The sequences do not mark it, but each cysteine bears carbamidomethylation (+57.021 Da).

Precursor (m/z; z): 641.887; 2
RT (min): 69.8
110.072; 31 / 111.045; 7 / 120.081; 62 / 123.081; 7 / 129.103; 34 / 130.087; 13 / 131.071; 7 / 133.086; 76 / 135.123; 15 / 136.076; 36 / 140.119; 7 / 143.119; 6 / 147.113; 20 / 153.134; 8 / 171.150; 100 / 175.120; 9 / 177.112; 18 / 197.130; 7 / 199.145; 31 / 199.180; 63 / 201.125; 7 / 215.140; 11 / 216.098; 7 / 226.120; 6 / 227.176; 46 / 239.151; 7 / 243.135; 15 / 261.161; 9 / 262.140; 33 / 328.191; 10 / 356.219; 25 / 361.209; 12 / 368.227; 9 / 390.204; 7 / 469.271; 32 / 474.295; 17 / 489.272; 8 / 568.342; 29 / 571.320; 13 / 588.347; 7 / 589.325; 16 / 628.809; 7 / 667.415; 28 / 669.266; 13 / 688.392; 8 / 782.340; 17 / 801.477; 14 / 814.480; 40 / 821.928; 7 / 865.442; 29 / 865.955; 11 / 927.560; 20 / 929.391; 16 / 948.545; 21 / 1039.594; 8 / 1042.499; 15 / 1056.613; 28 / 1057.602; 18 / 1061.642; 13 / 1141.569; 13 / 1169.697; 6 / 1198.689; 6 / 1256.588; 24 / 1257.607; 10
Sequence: ILELFVVTNTK[Label:13C(6)]
Confidence in the match: almost certain
PTMs: a heavy SILAC label on K11 | Elemental formula: C54[13C]6H101N13O17 | Theoretical neutral mass: 1281.7640 Da | Backbone bonds with an ion: 9 of 10 | Protein match: Aldehyde oxidase 3 (Aox3, G3X982) | Protein positions: 291-301 | Species: Mus musculus
Peak annotations:
immonium F 120.081
y1-H2O 135.123
y1 153.134
a2 199.180
b2 227.176
b3 356.219
y3 368.227
internal ELF 390.204
y4 469.271
internal ELFV 489.272
y5 568.342
y6 667.415
y7 814.480
y8 927.560
y9-NH3 1039.594
y9 1056.613
y10 1169.697

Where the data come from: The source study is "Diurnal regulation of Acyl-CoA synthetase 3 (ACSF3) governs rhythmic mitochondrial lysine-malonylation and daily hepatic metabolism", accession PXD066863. Source species: Mus musculus. The study asks how the mitochondrial enzyme ACSF3 drives daily rhythms of protein lysine malonylation and hepatic metabolism. Livers from control shRNA and Acsf3 knockdown mice were collected around the clock, spiked with a common heavy SILAC liver reference, and malonylated peptides were enriched and quantified. Experimental condition: material: liver; genotype: Acsf3 knockdown (sh-Acsf3); time: 21 hour; extract: anti-malonyl-lysine antibody enrichment; spike-in: heavy SILAC liver reference mix. Protease: trypsin. Data were collected with HCD fragmentation on Orbitrap Exploris 480.